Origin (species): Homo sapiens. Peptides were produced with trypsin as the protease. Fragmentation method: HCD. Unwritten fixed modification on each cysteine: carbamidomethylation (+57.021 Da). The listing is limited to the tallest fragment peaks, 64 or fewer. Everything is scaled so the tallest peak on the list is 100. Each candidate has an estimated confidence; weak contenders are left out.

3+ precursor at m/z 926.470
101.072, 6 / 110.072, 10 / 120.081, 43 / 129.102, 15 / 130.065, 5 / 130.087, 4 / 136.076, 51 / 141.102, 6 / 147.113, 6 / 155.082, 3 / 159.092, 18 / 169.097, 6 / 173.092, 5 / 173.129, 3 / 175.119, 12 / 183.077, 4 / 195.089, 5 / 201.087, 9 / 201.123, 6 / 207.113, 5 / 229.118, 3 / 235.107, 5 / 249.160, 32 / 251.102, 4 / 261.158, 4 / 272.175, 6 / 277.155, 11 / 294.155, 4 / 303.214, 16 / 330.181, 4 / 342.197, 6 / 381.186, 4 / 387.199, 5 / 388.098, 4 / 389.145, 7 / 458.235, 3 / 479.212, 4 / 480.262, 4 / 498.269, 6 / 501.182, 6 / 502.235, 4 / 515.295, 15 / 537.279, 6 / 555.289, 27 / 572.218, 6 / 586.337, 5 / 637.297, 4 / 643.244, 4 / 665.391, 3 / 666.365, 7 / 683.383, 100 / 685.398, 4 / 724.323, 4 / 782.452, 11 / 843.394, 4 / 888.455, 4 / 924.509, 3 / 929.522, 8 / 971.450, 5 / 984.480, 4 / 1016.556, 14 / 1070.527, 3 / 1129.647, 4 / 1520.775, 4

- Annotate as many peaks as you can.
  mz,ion
147.113,y1+
303.214,y2+
515.295,y4+
586.337,y5+
683.383,y6+
342.197,y6++
782.452,y7+
929.522,y8+
1016.556,y9+
1129.647,y10+
1520.775,y13+
277.155,b2+
479.212,b4+
129.102,y1-H2O+
130.087,y1-NH3+
498.269,y4-NH3+
666.365,y6-NH3+
249.160,a2+
141.102,int. PA-CO
169.097,int. PA
173.129,int. LS-CO
195.089,int. GH
201.123,int. LS
207.113,int. SF-CO
235.107,int. SF
251.102,int. YS
261.158,int. FL
294.155,int. VGH
381.186,int. SVGH
389.145,int. SDW
537.279,int. PAPDR
110.072,imm(H)
120.081,imm(F)
136.076,imm(Y)
159.092,imm(W)

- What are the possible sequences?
  1. LYSDWLSVGHVDEFLSFVPAPDRK (0.99)

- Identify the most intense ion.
  The peak at m/z 683.383 is y6+: the last 6 residues (PAPDRK), charge 1+.

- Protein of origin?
  Protein-arginine deiminase type-4 (PADI4, Q9UM07), residues 462 to 485.